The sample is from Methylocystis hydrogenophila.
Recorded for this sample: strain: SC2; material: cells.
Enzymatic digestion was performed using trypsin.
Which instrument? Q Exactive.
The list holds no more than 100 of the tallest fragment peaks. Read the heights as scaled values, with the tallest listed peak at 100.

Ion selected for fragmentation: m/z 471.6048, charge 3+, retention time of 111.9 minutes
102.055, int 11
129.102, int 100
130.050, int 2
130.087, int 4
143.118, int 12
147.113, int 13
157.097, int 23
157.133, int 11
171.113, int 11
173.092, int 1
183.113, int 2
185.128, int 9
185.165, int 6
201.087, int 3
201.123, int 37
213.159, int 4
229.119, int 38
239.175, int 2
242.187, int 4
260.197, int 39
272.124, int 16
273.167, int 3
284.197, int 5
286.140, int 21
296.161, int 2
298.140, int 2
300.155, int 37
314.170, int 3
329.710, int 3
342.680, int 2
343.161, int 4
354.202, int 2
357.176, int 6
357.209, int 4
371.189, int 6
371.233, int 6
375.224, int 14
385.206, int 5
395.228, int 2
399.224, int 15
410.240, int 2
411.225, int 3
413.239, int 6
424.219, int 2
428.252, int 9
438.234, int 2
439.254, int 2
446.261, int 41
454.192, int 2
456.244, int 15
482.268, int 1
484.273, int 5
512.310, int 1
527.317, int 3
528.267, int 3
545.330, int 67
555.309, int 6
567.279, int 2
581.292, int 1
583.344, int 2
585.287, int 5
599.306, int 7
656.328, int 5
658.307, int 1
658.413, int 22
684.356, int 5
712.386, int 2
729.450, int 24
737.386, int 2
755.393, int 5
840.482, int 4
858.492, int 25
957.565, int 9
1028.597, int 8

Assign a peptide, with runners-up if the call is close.
#1 GVDLAVEAIVADLK (99%)

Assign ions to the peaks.
147.11 y1, 260.20 y2, 375.22 y3, 446.26 y4, 545.33 y5, 273.17 y5²⁺, 658.41 y6, 329.71 y6²⁺, 729.45 y7, 858.49 y8, 957.57 y9, 1028.60 y10, 157.10 b2, 272.12 b3, 385.21 b4, 456.24 b5, 555.31 b6, 684.36 b7, 755.39 b8, 130.09 y1-NH3, 242.19 y2-H2O, 357.21 y3-H2O, 428.25 y4-H2O, 527.32 y5-H2O, 840.48 y8-H2O, 438.23 b5-H2O, 737.39 b8-H2O, 129.10 a2, 143.12 int. AV-CO, 157.13 int. LA-CO, 171.11 int. AV, 173.09 int. EA-CO, 185.13 int. LA, 185.17 int. IV-CO, 201.09 int. EA, 201.12 int. DL-CO, 213.16 int. IV, 229.12 int. DL, 284.20 int. LAV, 286.14 int. VAD, 296.16 int. EAI-H2O, 300.16 int. DLA, 314.17 int. EAI, 371.19 int. AVEA, 399.22 int. VDLA, 413.24 int. LAVE, 102.06 imm(E)

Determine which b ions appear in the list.
b2, b3, b4, b5, b6, b7 and b8.

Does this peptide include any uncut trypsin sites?
Zero.

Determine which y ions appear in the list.
y1, y2, y3, y4, y5, y6, y7, y8, y9 and y10.

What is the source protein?
Chaperonin GroEL (groL1, A0A9W6LQP1, Methylocystis echinoides), residues 119 to 132.